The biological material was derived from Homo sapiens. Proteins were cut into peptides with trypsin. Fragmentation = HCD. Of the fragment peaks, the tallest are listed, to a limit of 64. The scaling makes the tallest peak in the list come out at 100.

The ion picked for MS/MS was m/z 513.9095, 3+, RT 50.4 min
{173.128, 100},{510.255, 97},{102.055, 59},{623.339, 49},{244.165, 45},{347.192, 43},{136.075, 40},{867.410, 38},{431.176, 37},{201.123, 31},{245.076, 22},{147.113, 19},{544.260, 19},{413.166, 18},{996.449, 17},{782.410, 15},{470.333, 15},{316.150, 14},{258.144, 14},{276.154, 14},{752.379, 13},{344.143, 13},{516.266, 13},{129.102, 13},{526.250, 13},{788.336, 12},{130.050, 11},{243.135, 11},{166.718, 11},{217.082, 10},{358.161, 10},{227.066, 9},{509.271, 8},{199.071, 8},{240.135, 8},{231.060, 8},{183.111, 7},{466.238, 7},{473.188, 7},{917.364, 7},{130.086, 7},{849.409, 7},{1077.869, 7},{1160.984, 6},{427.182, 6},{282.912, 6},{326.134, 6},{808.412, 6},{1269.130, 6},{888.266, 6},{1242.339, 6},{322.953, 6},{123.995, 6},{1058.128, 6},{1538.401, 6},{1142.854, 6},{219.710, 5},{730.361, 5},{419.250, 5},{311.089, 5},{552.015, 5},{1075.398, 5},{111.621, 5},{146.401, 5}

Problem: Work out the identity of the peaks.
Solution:
  147.113 y1 +K
  276.154 y2 +Q(deam)
  347.192 y3 +A
  510.255 y4 +Y
  623.339 y5 +L
  752.379 y6 +E
  867.410 y7 +D
  996.449 y8 +E
  201.123 b2 +SI
  316.150 b3 +D
  431.176 b4 +D
  544.260 b5 +L
  788.336 b7 +ED
  917.364 b8 +E
  129.102 y1-H2O
  130.086 y1-NH3
  258.144 y2-H2O
  183.111 b2-H2O
  413.166 b4-H2O
  526.250 b5-H2O
  173.128 a2
  516.266 a5
  217.082 int ED-CO
  227.066 int ED-H2O
  231.060 int DD
  243.135 int LE
  245.076 int ED
  344.143 int IDD
  358.161 int DLE
  473.188 int DDLE
  102.055 immonium E
  136.075 immonium Y

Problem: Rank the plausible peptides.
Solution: SIDDLEDELYAQ(deam)K - 0.99

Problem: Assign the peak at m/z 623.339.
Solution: The peak at m/z 623.339 is y5: the last 5 residues (LYAQK), charge 1+.

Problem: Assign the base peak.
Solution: It is a2 at m/z 173.128: the first 2 residues (SI), charge 1+, minus CO.

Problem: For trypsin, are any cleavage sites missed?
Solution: No, none.

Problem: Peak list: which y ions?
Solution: y1, y2, y3, y4, y5, y6, y7 and y8.